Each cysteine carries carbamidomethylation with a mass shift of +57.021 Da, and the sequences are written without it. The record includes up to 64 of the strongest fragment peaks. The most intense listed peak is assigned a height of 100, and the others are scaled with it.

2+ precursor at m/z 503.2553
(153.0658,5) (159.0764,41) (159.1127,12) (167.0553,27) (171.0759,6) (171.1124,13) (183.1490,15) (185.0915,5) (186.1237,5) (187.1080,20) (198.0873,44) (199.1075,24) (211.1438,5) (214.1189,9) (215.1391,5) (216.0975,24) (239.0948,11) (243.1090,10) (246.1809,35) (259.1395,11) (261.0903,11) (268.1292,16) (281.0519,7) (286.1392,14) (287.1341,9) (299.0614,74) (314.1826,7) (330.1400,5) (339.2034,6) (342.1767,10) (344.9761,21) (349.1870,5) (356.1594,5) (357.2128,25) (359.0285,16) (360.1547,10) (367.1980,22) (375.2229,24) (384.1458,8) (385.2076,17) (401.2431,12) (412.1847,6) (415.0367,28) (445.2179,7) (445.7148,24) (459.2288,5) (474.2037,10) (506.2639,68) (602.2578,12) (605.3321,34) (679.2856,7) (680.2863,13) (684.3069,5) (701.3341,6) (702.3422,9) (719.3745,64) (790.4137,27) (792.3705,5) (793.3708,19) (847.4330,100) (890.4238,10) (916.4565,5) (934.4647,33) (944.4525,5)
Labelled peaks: {"159.0764": "b2", "186.1237": "NV-28 internal", "198.0873": "b3-18", "214.1189": "NV internal", "216.0975": "b3", "243.1090": "GAN internal", "246.1809": "y2", "259.1395": "a4", "261.0903": "ME internal", "287.1341": "b4", "330.1400": "SGAN internal", "342.1767": "GANV internal", "357.2128": "y3-18", "375.2229": "y3", "459.2288": "VMEV internal", "474.2037": "NVME internal", "506.2639": "y4", "605.3321": "y5", "702.3422": "y6-17", "719.3745": "y6", "790.4137": "y7", "847.4330": "y8", "916.4565": "y9-18", "934.4647": "y9"}
Matches:
- ASGANVMEVK | firm, 99%
Modifications: none
Elemental formula: C41H72N12O15S
Calculated monoisotopic mass: 1004.4961 Da
Share of listed intensity explained: 54%
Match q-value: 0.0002
Protein's organism: Aquifex aeolicus
Observed mass: 1004.496 Da
Cleavage: one end was not made by the enzyme
Order not fixed by the main ion series: V9-K10

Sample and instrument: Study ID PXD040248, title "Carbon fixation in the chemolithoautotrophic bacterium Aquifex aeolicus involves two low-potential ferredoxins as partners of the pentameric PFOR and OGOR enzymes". Origin (species): Aquifex aeolicus. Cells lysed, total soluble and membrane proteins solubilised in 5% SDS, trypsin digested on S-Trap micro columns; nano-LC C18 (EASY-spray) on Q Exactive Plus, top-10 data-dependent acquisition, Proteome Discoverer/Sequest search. Cleaved with trypsin. Fragmentation = HCD.